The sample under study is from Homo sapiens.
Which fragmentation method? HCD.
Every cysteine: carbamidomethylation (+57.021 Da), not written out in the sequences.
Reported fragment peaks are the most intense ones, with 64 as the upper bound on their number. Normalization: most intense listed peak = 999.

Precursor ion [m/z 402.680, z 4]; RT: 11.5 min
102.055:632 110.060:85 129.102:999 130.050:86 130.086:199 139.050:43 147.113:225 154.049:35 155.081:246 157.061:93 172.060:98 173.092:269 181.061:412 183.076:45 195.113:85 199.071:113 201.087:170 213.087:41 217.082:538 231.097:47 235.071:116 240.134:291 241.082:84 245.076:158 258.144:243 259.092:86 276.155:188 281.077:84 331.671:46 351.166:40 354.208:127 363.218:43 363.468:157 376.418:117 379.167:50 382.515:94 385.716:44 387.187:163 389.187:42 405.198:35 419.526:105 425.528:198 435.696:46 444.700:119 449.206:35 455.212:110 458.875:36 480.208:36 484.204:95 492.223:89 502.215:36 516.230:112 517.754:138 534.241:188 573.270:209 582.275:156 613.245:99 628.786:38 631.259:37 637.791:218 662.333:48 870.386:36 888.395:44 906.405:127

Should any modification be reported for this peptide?
No, none to report.

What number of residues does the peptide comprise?
13 residues.

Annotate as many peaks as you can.
ion	m/z
y1+	147.113
y2+	276.155
y3+	405.198
y4+	534.241
y5+	662.333
y5++	331.671
y6++	389.187
y7+	906.405
y8++	517.754
y9++	582.275
y11+++	455.212
b2+	245.076
y1-H2O+	129.102
y1-NH3+	130.086
y2-H2O+	258.144
y3-H2O+	387.187
y4-H2O+	516.230
y7-H2O+	888.395
y7-H2O++	444.700
y9-H2O++	573.270
y10-H2O++	637.791
a2+	217.082
internal-EKED	502.215
E immonium	102.055

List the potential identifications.
DEAEEKEDKEEEK
Match confidence: 99%

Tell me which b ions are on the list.
b2.

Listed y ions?
y1, y2, y3, y4, y5, y6, y7, y8, y9 and y11.

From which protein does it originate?
Heat shock protein HSP 90-alpha (HSP90AA1, P07900), residues 233 to 245.